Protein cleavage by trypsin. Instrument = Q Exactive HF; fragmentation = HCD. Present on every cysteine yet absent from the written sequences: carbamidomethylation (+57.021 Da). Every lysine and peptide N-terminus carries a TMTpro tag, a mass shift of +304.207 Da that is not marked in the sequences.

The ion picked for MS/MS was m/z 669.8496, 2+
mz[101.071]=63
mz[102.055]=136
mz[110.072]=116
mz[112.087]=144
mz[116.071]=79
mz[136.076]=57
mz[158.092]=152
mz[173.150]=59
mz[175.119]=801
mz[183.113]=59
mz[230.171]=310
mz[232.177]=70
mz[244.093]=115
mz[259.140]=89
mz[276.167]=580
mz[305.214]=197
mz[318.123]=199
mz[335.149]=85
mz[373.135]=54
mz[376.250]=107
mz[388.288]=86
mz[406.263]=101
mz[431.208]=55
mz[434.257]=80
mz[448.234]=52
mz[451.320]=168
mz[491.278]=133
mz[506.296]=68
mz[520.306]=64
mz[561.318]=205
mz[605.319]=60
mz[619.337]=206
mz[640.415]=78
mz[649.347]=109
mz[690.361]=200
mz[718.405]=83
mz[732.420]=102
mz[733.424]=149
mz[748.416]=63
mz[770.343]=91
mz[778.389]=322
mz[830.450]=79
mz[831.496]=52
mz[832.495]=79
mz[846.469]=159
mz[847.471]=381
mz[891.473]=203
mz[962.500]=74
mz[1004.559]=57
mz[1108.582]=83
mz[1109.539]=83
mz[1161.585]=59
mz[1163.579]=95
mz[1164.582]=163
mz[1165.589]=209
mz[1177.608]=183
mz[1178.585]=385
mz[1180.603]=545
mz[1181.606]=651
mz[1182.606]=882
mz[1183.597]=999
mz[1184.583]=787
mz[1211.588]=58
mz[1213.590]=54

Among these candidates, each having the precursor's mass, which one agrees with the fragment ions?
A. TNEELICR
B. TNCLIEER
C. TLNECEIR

A, i.e. TNEELICR.

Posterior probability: 0.90
Ions assigned: [(102.055, "E immonium"), (112.087, "R-NH3 immonium"), (158.092, "y1-NH3"), (175.119, "y1"), (305.214, "whole tag"), (318.123, "y2-NH3"), (335.149, "y2"), (373.135, "NEE internal"), (406.263, "b1"), (431.208, "y3-NH3"), (448.234, "y3"), (520.306, "b2"), (561.318, "y4"), (649.347, "b3"), (690.361, "y5"), (778.389, "b4"), (891.473, "b5"), (1004.559, "b6"), (1164.582, "b7"), (1165.589, "b7 isotope")]
Likely co-fragmented peptide: ADQIVTETR (2+, m/z 668.87): y2 276.167, b2 491.278, b3 619.337, y6 718.405, b4 732.420, y7 846.469